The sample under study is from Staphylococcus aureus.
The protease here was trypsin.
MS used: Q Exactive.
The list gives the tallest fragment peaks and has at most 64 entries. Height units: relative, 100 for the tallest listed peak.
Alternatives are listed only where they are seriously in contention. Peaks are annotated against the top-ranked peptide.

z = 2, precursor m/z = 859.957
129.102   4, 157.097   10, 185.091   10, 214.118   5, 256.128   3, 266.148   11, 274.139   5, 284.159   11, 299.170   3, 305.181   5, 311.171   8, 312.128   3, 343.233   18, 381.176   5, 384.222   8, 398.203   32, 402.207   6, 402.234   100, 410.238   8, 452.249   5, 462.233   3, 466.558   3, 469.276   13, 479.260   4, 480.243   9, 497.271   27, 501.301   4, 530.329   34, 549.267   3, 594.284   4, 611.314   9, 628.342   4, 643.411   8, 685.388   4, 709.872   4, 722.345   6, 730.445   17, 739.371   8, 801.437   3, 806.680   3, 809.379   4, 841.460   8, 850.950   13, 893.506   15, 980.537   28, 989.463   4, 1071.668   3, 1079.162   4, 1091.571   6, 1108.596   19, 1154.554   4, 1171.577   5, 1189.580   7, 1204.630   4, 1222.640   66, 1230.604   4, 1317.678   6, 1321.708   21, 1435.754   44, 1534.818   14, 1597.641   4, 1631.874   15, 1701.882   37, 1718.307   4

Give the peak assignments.
y1-H2O (129.102) | a2 (157.097) | b2 (185.091) | VN internal (214.118) | PGT internal (256.128) | b3-H2O (266.148) | b3 (284.159) | y3 (305.181) | PVN internal (311.171) | b4-NH3 (381.176) | y4-H2O (384.222) | b4 (398.203) | y4 (402.234) | PVNV internal (410.238) | a5 (469.276) | b5-H2O (479.260) | b5-NH3 (480.243) | b5 (497.271) | y5 (530.329) | b6-NH3 (594.284) | b6 (611.314) | y6 (643.411) | y13-NH3^2 (709.872) | b7-NH3 (722.345) | y7 (730.445) | b7 (739.371) | b8-NH3 (809.379) | precursor-H2O^2 (850.950) | y8 (893.506) | y9 (980.537) | b9 (989.463) | y10-NH3 (1091.571) | y10 (1108.596) | b11-H2O (1171.577) | b11 (1189.580) | y11-H2O (1204.630) | y11 (1222.640) | b12 (1317.678) | y12 (1321.708) | y13 (1435.754) | y14 (1534.818) | y15 (1631.874)

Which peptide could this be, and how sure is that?
SPVNVNQSYSIKPGTK
P(correct): 99%

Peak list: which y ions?
y3, y4, y5, y6, y7, y8, y9, y10, y11, y12, y13, y14 and y15.